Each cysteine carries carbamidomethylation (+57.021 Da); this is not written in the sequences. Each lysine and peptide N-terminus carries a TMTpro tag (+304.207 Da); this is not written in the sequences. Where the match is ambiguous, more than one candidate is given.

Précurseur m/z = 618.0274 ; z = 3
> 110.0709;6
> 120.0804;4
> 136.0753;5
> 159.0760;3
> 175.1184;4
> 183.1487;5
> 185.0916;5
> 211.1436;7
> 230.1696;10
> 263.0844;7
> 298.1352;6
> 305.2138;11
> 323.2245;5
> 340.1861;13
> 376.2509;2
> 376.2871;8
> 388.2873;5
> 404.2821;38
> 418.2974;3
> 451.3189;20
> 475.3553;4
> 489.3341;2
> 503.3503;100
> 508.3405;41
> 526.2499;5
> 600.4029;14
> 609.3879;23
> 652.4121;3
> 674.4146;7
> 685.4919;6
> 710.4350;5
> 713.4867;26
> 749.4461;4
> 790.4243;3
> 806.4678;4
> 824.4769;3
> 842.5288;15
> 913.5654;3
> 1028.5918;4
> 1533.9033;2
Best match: VVPLEADGGTTGK, probability 99%
Modified residues: only the fixed ones
Molecular formula: C69[13C]14H140N16[15N]4O26
Calculated monoisotopic mass: 1851.0599 Da
Matched intensity: 82%
From protein: Protein ELYS (Ahctf1, Q8CJF7)
Protein positions: 1964-1976
Taxon: Mus musculus
Observed mass: 1851.060 Da
Order taken from the database: none
Annotation: [(503.3503, "b2"), (508.3405, "y2"), (404.2821, "b1"), (713.4867, "b4"), (609.3879, "y3"), (451.3189, "y1"), (842.5288, "b5"), (600.4029, "b3"), (340.1861, "internal-PLE"), (305.2138, "tag ion"), (376.2871, "a1"), (211.1436, "internal-PL"), (685.4919, "a4"), (526.2499, "internal-PLEAD"), (183.1487, "internal-PL-CO"), (710.4350, "y4"), (475.3553, "a2"), (1028.5918, "b7"), (749.4461, "y5-H2O"), (806.4678, "y6-H2O"), (824.4769, "y6"), (913.5654, "b6"), (159.0760, "internal-GT")]

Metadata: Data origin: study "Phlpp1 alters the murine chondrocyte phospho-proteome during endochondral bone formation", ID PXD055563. The biological material was derived from Mus musculus. The sample: material: chondrocytes; extract: total protein (unenriched); fraction: 05. Digested with trypsin. Data acquired on Orbitrap Fusion Lumos.